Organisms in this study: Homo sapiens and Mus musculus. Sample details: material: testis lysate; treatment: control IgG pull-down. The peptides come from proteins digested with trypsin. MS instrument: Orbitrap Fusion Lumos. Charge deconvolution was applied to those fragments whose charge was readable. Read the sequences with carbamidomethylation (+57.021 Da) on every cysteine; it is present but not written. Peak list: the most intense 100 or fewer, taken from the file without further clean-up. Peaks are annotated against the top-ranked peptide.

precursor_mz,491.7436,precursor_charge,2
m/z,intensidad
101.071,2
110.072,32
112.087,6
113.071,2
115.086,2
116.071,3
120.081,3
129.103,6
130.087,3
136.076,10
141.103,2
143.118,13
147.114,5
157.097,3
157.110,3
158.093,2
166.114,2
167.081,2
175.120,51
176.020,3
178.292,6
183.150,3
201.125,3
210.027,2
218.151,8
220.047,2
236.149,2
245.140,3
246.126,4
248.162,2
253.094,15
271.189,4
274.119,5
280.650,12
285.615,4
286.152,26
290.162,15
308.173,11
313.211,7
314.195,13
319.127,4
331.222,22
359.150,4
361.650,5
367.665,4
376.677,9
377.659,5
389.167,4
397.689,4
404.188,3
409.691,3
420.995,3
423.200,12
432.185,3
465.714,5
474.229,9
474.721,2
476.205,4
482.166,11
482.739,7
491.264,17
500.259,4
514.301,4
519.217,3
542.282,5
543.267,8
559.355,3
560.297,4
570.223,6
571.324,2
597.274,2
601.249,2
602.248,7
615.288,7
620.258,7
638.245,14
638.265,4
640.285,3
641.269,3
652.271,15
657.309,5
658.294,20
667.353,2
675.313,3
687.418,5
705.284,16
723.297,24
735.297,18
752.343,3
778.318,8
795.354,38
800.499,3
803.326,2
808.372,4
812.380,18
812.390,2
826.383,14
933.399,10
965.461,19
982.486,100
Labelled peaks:
175.120	y1 +R
331.222	y2 +R
560.297	y4 +ND
280.650	y4²⁺
675.313	y5 +D
812.380	y6 +H
308.173	b3 +GLH
423.200	b4 +D
652.271	b6 +ND
808.372	b7 +R
157.110	y1-H2O
158.093	y1-NH3
313.211	y2-H2O
314.195	y2-NH3
542.282	y4-H2O
543.267	y4-NH3
657.309	y5-H2O
658.294	y5-NH3
795.354	y6-NH3
397.689	y6-H2O²⁺
290.162	b3-H2O
143.118	a2
482.739	prec-H2O²⁺
982.486	prec
482.166	internal HDND
110.072	immonium H
112.087	immonium R-NH3
Possible sequences:
- GLHDNDRR | 0.98
Mods: none; Elemental formula: C38H63N17O14; Mass error: -1.4 ppm; Intensity explained: 51%; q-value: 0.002; Observed mass: 981.473 Da; Termini: one end was not made by the enzyme